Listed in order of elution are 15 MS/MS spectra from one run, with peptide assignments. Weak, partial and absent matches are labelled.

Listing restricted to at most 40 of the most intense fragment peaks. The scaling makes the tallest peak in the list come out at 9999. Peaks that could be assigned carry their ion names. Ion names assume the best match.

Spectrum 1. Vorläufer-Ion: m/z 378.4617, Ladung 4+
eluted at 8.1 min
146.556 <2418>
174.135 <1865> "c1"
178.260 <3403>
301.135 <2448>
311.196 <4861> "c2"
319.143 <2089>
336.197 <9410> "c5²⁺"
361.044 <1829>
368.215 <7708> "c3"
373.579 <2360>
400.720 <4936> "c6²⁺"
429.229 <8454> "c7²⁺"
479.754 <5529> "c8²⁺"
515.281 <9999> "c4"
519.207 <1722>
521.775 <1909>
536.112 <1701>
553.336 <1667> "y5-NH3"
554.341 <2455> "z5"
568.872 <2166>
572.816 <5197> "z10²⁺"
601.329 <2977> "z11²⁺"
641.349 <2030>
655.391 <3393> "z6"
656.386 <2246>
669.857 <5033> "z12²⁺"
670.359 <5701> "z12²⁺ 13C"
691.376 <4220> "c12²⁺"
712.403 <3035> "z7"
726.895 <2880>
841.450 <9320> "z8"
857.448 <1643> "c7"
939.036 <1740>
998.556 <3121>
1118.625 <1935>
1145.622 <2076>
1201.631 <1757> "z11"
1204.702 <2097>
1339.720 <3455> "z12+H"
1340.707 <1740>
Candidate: RHGFREGTTPKPK, firm
PTMs: none | Bonds covered: 9 of 12 | Protein: Large ribosomal subunit protein eL37 (RPL37, P61927) | Precursor neutral mass: 1509.818 Da

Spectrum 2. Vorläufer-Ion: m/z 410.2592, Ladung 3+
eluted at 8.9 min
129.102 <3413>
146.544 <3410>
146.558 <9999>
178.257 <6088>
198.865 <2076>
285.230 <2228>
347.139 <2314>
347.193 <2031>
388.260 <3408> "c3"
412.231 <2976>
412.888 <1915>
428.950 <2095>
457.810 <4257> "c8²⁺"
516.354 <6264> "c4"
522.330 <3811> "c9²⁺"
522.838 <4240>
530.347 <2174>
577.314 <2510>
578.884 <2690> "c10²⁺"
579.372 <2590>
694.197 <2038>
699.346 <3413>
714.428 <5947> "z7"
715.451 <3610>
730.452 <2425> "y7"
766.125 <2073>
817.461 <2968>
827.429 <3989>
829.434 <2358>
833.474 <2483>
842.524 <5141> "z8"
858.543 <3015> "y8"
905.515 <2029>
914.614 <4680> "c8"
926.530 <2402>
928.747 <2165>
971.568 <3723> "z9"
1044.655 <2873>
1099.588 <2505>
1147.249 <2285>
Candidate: KLEKAKAKELA, firm
PTMs: none | Bonds covered: 6 of 10 | Protein: Large ribosomal subunit protein eL8 (RPL7A, P62424) | Precursor neutral mass: 1227.756 Da

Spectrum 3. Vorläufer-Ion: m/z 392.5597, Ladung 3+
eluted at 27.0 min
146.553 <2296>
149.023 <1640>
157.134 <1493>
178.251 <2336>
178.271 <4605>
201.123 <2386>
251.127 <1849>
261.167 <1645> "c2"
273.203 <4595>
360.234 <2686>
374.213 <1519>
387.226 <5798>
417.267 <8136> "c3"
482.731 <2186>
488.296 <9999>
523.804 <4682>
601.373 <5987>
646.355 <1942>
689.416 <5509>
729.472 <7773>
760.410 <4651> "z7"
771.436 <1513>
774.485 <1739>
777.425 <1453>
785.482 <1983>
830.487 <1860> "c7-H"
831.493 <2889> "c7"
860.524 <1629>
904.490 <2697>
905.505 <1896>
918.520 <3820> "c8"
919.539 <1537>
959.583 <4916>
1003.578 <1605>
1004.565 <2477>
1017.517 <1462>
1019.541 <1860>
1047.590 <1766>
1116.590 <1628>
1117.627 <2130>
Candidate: RSRFPIGSQK, firm
PTMs: none | Bonds covered: 4 of 9 | Protein: Protein moonraker (KIAA0753, Q2KHM9) | Precursor neutral mass: 1174.657 Da

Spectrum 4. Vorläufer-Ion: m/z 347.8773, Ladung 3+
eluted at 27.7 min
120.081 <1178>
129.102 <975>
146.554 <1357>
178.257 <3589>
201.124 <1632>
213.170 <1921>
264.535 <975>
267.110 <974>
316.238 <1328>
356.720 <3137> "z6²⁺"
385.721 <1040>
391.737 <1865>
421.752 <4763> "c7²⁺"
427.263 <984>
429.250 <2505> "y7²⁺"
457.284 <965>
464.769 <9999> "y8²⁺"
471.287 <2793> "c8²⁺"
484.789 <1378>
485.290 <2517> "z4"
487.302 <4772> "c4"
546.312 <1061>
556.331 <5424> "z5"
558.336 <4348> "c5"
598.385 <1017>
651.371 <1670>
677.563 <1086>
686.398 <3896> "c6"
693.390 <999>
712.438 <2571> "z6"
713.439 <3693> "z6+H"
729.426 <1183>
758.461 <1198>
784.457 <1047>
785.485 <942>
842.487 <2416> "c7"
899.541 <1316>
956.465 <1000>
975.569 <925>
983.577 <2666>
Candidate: IAERAQRVV, firm
PTMs: none | Bonds covered: 8 of 8 | Protein: BBSome complex member BBS2 (BBS2, Q9BXC9) | Precursor neutral mass: 1040.610 Da

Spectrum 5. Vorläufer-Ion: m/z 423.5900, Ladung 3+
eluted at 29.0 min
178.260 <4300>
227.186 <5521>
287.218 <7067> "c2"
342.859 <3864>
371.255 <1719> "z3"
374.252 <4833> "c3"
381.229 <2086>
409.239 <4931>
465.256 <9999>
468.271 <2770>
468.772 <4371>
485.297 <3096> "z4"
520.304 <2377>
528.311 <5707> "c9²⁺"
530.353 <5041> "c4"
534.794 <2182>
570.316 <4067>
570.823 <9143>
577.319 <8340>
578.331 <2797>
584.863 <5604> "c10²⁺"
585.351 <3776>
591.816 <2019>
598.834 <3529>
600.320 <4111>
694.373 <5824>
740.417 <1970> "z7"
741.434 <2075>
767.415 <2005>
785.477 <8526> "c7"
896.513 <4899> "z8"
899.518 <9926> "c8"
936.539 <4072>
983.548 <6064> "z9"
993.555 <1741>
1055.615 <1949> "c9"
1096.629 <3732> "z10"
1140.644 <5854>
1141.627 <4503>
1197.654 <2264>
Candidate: RLSRTPGNRIV, firm
PTMs: none | Bonds covered: 8 of 10 | Protein: Large ribosomal subunit protein eL34 (RPL34, P49207) | Precursor neutral mass: 1267.748 Da

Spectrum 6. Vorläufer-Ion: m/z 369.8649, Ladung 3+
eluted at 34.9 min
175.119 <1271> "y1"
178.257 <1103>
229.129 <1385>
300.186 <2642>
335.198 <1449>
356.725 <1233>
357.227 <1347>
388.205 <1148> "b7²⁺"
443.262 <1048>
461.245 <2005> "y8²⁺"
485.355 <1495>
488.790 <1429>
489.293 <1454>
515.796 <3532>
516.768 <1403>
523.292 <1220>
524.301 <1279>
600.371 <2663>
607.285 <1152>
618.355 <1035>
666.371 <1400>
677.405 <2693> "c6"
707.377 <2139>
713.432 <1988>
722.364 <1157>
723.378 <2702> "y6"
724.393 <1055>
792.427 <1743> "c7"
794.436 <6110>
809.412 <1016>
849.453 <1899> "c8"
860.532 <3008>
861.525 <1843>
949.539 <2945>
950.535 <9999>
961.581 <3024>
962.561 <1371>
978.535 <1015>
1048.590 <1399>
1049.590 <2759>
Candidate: SVPTFKDGTR, firm
PTMs: none | Bonds covered: 6 of 9 | Protein: DNA replication factor Cdt1 (CDT1, Q9H211) | Precursor neutral mass: 1106.573 Da

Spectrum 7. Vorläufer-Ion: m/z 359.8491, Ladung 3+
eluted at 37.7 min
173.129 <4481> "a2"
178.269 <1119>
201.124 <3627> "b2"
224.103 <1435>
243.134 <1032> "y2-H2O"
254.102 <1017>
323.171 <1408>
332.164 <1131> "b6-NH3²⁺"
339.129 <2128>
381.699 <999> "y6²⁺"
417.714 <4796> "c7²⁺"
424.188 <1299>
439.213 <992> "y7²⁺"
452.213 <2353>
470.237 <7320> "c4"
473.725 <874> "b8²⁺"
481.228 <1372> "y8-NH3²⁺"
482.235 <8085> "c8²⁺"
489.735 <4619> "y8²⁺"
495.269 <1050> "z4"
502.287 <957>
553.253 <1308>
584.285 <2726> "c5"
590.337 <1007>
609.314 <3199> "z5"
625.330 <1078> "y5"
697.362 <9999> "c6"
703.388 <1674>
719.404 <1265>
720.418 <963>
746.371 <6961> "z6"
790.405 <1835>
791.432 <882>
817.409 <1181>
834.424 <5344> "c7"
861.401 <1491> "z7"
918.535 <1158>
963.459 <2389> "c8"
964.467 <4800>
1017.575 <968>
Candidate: VTDHNLHEL, firm
PTMs: none | Bonds covered: 8 of 8 | Protein: U3 small nucleolar ribonucleoprotein protein IMP3 (IMP3, Q9NV31) | Precursor neutral mass: 1076.525 Da

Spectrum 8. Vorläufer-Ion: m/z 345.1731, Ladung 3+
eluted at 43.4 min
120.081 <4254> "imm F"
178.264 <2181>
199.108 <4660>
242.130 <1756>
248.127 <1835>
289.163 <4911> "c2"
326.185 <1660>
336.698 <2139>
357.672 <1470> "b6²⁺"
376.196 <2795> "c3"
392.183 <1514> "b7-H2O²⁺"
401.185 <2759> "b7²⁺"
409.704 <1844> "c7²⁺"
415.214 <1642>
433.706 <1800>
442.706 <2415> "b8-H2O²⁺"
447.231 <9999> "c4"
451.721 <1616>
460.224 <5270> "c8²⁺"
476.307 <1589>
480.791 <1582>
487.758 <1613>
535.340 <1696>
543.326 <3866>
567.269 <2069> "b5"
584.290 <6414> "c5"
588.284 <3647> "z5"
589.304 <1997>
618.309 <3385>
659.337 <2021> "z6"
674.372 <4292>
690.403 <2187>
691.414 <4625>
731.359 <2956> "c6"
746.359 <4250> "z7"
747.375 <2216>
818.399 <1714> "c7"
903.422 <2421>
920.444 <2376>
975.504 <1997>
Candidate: DRSAHFSTL, firm
PTMs: none | Bonds covered: 7 of 8 | Protein: UDP-N-acetylglucosamine--peptide N-acetylglucosaminyltransferase 110 kDa subunit (OGT, O15294) | Precursor neutral mass: 1032.497 Da

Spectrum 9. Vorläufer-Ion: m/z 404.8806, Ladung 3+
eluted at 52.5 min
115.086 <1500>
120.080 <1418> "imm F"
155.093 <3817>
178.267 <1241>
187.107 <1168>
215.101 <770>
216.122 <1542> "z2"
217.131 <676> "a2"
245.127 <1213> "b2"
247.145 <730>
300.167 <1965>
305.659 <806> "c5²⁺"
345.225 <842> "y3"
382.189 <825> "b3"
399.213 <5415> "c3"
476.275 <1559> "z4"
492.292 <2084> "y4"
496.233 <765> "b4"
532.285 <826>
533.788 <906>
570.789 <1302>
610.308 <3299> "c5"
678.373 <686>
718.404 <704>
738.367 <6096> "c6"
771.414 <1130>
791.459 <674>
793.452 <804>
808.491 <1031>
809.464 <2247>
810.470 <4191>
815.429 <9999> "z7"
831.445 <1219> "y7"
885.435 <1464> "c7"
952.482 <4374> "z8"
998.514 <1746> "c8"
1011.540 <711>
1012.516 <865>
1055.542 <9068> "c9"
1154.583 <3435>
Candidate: FPHNPQFIGR, firm
PTMs: none | Bonds covered: 8 of 9 | Protein: Ribosome production factor 1 (RPF1, Q9H9Y2) | Precursor neutral mass: 1211.620 Da

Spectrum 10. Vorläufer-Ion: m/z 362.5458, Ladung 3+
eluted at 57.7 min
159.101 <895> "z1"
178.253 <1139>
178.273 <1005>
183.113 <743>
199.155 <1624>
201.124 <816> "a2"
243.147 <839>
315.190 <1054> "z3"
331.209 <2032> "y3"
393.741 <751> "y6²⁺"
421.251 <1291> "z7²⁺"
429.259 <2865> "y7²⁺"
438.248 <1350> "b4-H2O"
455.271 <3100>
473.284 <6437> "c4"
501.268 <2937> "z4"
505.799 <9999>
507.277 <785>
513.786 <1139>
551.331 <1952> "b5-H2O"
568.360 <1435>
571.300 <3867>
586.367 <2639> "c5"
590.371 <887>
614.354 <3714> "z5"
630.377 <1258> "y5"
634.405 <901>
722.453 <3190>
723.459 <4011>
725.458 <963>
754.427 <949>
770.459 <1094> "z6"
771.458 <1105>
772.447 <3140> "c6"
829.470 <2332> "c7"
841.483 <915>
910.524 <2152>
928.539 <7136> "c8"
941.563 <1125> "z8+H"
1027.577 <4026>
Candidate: EVARLWGVR, firm
PTMs: none | Bonds covered: 7 of 8 | Protein: ETS domain-containing transcription factor ERF (ERF, P50548) | Precursor neutral mass: 1084.616 Da

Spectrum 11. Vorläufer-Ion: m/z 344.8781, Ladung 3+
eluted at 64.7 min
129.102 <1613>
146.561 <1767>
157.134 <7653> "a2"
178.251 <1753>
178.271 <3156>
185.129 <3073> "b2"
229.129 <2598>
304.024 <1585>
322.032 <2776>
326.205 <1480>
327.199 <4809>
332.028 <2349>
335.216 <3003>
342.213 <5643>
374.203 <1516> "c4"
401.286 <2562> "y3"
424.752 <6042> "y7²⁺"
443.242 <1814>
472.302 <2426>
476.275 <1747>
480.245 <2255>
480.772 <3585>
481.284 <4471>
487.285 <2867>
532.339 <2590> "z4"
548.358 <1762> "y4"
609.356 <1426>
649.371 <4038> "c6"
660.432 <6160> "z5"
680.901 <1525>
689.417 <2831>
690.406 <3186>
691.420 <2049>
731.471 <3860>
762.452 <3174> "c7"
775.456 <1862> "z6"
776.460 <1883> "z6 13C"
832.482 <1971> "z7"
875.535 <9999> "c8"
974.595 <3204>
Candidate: ALGDKFLLR, firm
PTMs: none | Bonds covered: 7 of 8 | Protein: Myosin-binding protein H (MYBPH, Q13203) | Precursor neutral mass: 1031.612 Da

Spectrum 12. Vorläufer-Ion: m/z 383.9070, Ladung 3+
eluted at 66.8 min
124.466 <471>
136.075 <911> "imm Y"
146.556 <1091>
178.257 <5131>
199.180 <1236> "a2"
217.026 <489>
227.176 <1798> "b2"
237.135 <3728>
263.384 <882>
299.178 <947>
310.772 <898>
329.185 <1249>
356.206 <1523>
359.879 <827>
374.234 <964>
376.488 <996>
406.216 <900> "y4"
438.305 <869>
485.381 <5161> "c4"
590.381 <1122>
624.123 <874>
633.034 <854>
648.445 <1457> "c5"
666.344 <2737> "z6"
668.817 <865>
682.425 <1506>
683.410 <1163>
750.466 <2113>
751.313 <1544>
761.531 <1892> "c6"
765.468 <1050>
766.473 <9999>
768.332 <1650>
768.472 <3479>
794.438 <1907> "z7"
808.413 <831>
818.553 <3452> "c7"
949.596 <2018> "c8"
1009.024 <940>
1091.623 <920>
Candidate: IILKYIGMAK, firm
PTMs: none | Bonds covered: 7 of 9 | Protein: ADP-ribosylation factor-like protein 6-interacting protein 1 (ARL6IP1, Q15041) | Precursor neutral mass: 1148.699 Da

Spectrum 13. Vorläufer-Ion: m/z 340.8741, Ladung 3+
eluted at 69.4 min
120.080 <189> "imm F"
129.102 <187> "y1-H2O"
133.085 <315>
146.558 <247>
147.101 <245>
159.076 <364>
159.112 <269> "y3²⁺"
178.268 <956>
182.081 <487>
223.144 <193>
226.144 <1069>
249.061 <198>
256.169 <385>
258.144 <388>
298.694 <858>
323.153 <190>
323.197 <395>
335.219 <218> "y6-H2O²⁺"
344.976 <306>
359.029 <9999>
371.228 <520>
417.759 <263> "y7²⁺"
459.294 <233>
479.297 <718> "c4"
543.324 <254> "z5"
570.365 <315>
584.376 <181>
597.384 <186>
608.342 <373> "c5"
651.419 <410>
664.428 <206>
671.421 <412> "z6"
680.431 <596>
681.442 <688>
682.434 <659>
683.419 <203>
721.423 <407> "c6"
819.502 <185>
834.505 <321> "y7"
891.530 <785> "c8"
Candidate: SVFKELLGK, firm
PTMs: none | Bonds covered: 6 of 8 | Protein: Rho GTPase-activating protein 4 (ARHGAP4, P98171) | Precursor neutral mass: 1019.600 Da

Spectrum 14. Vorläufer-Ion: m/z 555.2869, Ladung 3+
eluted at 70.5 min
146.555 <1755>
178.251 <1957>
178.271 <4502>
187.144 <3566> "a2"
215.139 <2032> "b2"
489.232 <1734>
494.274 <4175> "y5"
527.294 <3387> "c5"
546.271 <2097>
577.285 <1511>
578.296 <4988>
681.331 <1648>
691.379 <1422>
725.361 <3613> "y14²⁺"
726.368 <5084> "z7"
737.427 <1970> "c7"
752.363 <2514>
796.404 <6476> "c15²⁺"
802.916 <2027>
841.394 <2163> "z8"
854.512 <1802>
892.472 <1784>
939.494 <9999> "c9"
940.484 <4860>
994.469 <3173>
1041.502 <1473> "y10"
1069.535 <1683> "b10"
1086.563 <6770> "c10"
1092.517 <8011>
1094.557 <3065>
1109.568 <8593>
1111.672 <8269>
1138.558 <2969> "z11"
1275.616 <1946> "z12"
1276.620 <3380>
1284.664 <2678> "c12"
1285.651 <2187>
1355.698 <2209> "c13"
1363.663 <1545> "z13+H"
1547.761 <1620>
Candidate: TLASHLPSDFTPAVHA, firm
PTMs: none | Bonds covered: 12 of 15 | Protein: Hemoglobin subunit alpha (HBA, P01966) | Precursor neutral mass: 1662.839 Da

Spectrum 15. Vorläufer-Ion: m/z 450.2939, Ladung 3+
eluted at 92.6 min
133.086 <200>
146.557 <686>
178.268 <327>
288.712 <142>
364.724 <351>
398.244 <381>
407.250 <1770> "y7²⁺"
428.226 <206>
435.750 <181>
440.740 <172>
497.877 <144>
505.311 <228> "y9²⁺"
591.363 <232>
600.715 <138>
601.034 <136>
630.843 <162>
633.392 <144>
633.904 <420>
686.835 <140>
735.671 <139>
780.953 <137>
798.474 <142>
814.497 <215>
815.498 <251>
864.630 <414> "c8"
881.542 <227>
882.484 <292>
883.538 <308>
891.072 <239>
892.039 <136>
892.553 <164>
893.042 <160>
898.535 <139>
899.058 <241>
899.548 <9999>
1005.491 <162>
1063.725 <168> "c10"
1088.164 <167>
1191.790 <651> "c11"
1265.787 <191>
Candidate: IIIPVLVVQAQR, fair
Precursor neutral mass: 1347.860 Da

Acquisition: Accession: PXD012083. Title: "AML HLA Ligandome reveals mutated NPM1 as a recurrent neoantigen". Sample source (organism): Homo sapiens. Sample details: clinical group: acute myeloid leukemia; extract: HLA-bound peptides (immunoprecipitation). No protease digestion was performed before the peptides were measured. The data were collected using EThcD fragmentation.